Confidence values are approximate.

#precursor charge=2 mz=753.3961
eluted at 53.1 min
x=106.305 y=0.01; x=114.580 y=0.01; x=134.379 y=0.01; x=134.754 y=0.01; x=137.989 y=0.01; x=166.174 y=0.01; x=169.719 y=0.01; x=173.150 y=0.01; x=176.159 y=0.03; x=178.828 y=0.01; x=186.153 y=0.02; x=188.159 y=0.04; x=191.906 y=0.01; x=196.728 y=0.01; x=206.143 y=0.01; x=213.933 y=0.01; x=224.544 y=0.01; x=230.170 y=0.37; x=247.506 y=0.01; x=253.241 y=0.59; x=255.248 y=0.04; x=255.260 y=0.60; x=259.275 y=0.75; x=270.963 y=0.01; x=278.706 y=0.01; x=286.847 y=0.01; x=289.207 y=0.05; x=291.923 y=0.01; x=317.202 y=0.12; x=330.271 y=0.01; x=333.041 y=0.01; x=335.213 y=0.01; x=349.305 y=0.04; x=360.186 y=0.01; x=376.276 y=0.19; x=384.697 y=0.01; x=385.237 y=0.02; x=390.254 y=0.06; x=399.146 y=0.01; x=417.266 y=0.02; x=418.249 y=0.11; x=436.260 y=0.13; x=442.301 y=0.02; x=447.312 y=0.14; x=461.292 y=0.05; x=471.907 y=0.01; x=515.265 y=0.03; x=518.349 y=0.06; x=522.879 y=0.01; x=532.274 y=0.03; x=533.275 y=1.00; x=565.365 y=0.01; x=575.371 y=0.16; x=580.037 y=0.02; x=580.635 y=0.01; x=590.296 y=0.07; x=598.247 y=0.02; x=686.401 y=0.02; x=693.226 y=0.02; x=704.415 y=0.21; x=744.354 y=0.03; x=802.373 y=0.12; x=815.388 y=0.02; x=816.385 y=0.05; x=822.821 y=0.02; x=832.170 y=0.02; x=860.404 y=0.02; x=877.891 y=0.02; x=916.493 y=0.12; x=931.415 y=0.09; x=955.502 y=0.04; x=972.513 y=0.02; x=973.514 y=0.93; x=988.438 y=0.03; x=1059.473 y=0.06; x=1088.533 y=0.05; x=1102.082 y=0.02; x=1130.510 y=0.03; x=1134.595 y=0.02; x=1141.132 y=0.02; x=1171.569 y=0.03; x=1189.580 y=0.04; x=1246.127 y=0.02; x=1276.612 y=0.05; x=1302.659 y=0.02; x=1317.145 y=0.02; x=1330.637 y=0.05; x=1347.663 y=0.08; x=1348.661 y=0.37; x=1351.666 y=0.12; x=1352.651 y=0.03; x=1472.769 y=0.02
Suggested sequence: [+229.1629]-STN[+0.9840]GPDEGAAK[+229.1629] (confidence 99%)
Modifications: a TMT 6/10/11-plex tag on the N-terminus, deamidation on N3 and a TMT 6/10/11-plex tag on K11 | Molecular formula: C57[13C]8H106N14[15N]2O24 | Intensity explained: 52% | Bonds covered: 9 of 10 | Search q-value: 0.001 | Protein: Chromobox protein 1 (MGAL_10B053858, A0A8B6FS49) | Organism: Mytilus galloprovincialis | Order not fixed by the main ion series: P5-D6
Identified fragments: {"y(1)": 376.276, "y(2)": 447.312, "y(3)": 518.349, "y(4)": 575.371, "y(5)": 704.415, "y(7)": 916.493, "y(8)": 973.514, "y(9)": 1088.533, "y(10)": 1189.580, "b(1)": 317.202, "b(2)": 418.249, "b(3)": 533.275, "b(4)": 590.296, "b(6)": 802.373, "b(7)": 931.415, "b(8)": 988.438, "b(9)": 1059.473, "b(10)": 1130.510, "y(5)-H2O": 686.401, "y(8)-H2O": 955.502, "y(10)-H2O": 1171.569, "b(3)-H2O": 515.265, "a(1)": 289.207, "a(2)": 390.254, "tag ion": 230.170}

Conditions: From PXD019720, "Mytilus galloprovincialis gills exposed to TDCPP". Taxon: Mytilus galloprovincialis. Sample details: run type: fraction series; material: gills; mixed conditions: control, solvent control (acetone) and TDCPP 10 µg/L at 7 and 28 days; extract: high pH reversed-phase peptide fraction; fraction: fraction 1. Digestion of the proteins employed trypsin. Note that the instrument was LTQ Orbitrap Elite.